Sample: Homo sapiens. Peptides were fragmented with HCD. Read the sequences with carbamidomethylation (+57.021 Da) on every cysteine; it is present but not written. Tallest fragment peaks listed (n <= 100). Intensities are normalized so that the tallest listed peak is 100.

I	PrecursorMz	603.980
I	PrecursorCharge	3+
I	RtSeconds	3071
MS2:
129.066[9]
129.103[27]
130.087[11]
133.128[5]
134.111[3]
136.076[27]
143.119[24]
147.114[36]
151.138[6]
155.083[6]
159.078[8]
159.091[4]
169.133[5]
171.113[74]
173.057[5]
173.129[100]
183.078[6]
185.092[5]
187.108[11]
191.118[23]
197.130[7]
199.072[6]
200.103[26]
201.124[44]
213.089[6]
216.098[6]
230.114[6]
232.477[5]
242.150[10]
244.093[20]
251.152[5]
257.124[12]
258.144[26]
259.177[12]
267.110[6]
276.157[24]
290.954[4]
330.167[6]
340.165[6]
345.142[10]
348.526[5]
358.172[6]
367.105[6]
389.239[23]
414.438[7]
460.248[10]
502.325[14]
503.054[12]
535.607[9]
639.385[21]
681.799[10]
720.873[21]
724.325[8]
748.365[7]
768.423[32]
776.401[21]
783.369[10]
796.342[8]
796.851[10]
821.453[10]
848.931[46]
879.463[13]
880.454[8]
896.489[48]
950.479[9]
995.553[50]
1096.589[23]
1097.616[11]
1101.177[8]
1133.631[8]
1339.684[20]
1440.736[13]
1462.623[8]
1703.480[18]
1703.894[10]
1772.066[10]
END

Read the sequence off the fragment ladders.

The neutral mass of the precursor (m/z 603.980, 3+) is 1808.918 Da.

With water plus a proton (19.018) as the starting point, the y ladder from the C-terminus reads:
y1 147.114: +128.096 = K
y2 276.157: +129.043 = E
y3 389.239: +113.082 = L/I
y4 502.325: +113.086 = L/I
y5 639.385: +137.060 = H
y6 768.423: +129.038 = E
y7 896.489: +128.066 = Q
y8 995.553: +99.064 = V
y9 1096.589: +101.036 = T
y11 1339.684: +243.095 = perhaps D + Q, or E + N, or G + W (order unknown)
y12 1440.736: +101.052 = T
Intact peptide (MH+) less the final y ion: 369.19 = residues left unassigned

From a start of one proton (1.007), the b ions read from the N-terminal end:
b2 171.113: +170.106 = perhaps A + V, or G + L/I (order unknown)
b3 242.150: +71.037 = A

b 242.150 plus y 1440.736 differs from the neutral mass plus two protons by 128.05 = Q

That gives [170.106]AQT[243.095]TVQEHLLEK; these steps do not settle the rest. Any L could be I.

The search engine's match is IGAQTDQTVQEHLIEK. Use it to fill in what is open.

170.106 = IG (calculated 170.106)
243.095 = DQ (calculated 243.086)
Its calculated mass is 1808.927 Da, and the precursor gives 1808.918.

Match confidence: probable
Fragment assignments: 129.066 int GA, 129.103 y1-H2O, 130.087 y1-NH3, 143.119 a2, 147.114 y1, 171.113 b2, 173.129 int TV-CO, 200.103 int AQ, 201.124 int TV, 216.098 int DQ-CO, 230.114 int QT, 242.150 b3, 244.093 int DQ, 251.152 int HL, 257.124 int GAQ, 258.144 y2-H2O, 267.110 int EH, 276.157 y2, 345.142 int QTD, 358.172 int GAQT, 389.239 y3, 502.325 y4, 639.385 y5, 720.873 y12 2+, 768.423 y6, 776.401 y13-NH3 2+, 848.931 y15 2+, 879.463 y7-NH3, 896.489 y7, 995.553 y8, 1096.589 y9, 1339.684 y11, 1440.736 y12